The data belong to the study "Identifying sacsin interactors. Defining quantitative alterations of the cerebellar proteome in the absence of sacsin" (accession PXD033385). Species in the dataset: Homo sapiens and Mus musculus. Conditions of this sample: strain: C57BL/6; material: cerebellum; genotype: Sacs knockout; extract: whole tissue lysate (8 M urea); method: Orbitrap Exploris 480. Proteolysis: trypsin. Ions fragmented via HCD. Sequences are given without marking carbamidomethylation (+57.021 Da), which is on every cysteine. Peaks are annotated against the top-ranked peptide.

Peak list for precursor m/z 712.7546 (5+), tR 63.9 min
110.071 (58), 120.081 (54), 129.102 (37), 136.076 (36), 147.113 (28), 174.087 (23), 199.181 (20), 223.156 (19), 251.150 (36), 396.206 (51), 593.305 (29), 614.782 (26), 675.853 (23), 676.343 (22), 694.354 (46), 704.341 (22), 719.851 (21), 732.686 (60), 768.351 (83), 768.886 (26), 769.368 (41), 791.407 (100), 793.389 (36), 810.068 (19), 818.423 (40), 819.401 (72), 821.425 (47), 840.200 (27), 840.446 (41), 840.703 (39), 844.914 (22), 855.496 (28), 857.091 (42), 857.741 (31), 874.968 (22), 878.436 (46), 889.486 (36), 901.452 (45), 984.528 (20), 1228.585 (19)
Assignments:
H immonium 110.07
F immonium 120.08
Y immonium 136.08
a2 223.16
b2 251.15
y7(2+) 396.21
y5 593.31
b11(2+) 614.78
y6-H2O 676.34
y6 694.35
b13(2+) 719.85
b20(3+) 732.69
b7 768.35
y7 791.41
b14(2+) 793.39
b22(3+) 819.40
b23(3+) 857.09
y8 878.44
b22(2+) 1228.59
Sequence: HLSDSLDPPHEPLFAGPDRNPYLLSPTEAFAR
Chance of being right: 0.90
Precursor error: -4.6 ppm | Source protein: Disks large-associated protein 4 (Dlgap4, B1AZP2) | Organism: Mus musculus | Neutral mass: 3558.737 Da | Order not fixed by the main ion series: H1-L2, S3-D7, P8-E11, P12-L13, A15-N20, P21-Y22, E28-R32